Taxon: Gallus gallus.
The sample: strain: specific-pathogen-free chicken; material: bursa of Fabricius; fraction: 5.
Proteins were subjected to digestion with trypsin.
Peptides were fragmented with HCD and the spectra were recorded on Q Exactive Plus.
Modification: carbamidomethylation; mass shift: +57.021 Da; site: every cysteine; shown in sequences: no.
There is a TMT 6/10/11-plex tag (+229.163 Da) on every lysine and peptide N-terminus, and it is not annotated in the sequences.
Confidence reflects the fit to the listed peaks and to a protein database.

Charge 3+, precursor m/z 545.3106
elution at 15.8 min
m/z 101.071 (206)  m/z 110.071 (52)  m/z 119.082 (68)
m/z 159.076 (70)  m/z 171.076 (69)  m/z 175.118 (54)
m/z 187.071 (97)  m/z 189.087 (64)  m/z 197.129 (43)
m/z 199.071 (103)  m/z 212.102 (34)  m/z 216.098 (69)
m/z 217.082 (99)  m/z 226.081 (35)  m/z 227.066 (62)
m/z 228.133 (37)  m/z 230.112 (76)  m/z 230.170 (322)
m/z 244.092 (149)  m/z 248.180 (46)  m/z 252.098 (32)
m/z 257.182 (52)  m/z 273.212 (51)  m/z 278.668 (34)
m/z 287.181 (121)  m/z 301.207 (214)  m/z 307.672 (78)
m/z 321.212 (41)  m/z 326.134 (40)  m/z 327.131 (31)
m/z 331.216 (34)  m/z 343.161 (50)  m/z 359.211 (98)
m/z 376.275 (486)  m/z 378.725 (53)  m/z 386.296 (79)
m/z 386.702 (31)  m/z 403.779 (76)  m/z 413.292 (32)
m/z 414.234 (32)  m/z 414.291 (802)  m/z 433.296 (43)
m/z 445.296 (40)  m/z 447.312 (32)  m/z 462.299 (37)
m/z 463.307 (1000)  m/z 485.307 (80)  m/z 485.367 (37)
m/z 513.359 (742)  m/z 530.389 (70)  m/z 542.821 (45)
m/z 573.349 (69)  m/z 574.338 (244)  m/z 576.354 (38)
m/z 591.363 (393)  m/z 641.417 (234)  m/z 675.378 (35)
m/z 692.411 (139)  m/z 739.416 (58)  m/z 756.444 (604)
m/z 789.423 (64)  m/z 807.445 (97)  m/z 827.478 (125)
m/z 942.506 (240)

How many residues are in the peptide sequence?
Number of residues: 11.

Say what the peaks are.
463.307 y2 | 414.291 b2 | 513.359 b3 | 756.444 b5 | 376.275 y1 | 591.363 y3 | 230.170 intact tag | 574.338 y3-NH3 | 942.506 b7 | 641.417 b4 | 301.207 b1 | 101.071 immonium Q | 244.092 internal QD | 692.411 y4 | 827.478 b6 | 287.181 y3-H2O 2+ | 199.071 internal DT-H2O | 217.082 internal DT | 807.445 y5 | 187.071 internal DA | 386.296 a2 | 230.112 internal TQ | 159.076 internal DA-CO | 216.098 internal QS | 573.349 y3-H2O | 789.423 y5-H2O | 189.087 internal DT-CO | 739.416 b5-NH3 | 273.212 a1 | 343.161 internal VQD | 445.296 y2-H2O | 485.367 a3 | 228.133 internal VQ | 212.102 internal TQ-H2O

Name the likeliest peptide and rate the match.
1. AIVQDADTQSK [99%]